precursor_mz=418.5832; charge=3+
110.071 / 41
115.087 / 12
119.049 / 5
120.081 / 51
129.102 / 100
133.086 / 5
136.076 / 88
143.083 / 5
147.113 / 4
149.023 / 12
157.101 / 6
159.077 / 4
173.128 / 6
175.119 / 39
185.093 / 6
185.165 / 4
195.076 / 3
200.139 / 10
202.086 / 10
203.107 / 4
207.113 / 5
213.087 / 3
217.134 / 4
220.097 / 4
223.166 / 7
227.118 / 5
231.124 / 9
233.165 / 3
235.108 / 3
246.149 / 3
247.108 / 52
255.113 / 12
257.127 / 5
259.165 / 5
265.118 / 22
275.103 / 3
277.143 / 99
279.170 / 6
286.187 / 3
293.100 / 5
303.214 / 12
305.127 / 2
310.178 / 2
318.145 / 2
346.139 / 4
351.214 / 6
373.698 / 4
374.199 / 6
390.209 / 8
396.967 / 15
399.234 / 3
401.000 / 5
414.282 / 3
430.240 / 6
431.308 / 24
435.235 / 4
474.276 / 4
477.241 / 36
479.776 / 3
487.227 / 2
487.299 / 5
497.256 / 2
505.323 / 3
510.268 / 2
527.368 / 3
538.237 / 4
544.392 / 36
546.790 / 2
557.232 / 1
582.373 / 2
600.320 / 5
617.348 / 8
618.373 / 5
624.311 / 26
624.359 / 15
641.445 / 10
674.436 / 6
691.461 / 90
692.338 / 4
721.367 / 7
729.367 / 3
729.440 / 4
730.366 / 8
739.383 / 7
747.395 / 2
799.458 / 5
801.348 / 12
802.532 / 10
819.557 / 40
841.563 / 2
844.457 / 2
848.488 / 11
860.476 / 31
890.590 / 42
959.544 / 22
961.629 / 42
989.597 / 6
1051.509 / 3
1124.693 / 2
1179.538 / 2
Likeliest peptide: EYAAKFLKKR 0.75; EYAAKFIKKR 0.25
Mass alone cannot separate the I and L versions.
Neutral mass: 1252.728 Da
Labelled peaks (first sequence):
691.461  y5
136.076  immonium Y
120.081  immonium F
961.629  y8
890.590  y7
819.557  y6
175.119  y1
544.392  y4
431.308  y3
265.118  a2
303.214  y2
802.532  y6-NH3
674.436  y5-NH3
692.338  b6-H2O
346.139  b3-H2O
275.103  b2-H2O
286.187  y2-NH3
414.282  y3-NH3
527.368  y4-NH3
1124.693  y9

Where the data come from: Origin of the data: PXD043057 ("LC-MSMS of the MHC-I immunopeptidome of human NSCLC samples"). Source organism: Homo sapiens. The sample: material: lung tumor tissue; clinical group: non-small cell lung carcinoma; extract: MHC class I immunoprecipitation (W6/32), eluted peptides. Data were acquired on peptides that had not been treated with a protease. Run on orbitrap.